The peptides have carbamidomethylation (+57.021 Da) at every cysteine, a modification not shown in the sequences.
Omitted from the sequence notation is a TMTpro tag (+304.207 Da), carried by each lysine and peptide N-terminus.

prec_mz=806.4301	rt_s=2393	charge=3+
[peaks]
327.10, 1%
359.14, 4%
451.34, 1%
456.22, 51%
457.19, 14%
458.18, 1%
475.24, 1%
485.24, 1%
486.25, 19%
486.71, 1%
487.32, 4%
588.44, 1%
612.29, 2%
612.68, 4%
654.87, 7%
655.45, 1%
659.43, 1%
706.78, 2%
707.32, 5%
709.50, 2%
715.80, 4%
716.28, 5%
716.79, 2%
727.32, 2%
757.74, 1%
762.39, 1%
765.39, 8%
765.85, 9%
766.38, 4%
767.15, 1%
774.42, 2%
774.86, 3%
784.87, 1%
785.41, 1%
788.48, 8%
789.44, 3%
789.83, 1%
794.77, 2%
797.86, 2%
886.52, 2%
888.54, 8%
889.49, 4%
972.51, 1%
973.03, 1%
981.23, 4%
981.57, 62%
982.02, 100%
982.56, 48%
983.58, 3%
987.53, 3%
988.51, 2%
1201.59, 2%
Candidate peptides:
1) AVHGVEETSSEVKPPNE [90%]
Modifications: only the fixed ones | Chemical formula: C92[13C]14H171N23[15N]4O36 | Error: -1.9 ppm | Share of listed intensity explained: 47% | Bond coverage: 5 of 16 | Protein match: UPF0461 protein C5orf24 (C5orf24, Q7Z6I8) | Organism: Homo sapiens
Labelled peaks:
y3 359.14
y4 456.22
y5 888.54
y6 987.53
b3 612.29
b11^2+ 715.80
b12^2+ 765.85
b13^2+ 982.02
y4 isotope 457.19
y5 isotope 889.49
y6 isotope 988.51

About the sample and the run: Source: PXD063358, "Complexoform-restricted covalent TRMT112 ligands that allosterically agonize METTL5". This one is from Homo sapiens. Sample conditions: strain: Ramos; material: cells; extract: streptavidin enrichment of probe-labelled proteins (protein-directed ABPP); method: TMT multiplex, MS3, Orbitrap; multiplexed conditions: DMSO or competitors FWG-1A, FWG-1B, FWG-2A, FWG-2B (50 µM, 3 h) followed by alkyne probes FWG-3A, FWG-3B, FWG-4A, FWG-4B (10 µM, 1 h); fraction: 04. Digested with trypsin. MS2 fragmentation method: CID. Expect fragment mass errors of up to 0.5 m/z.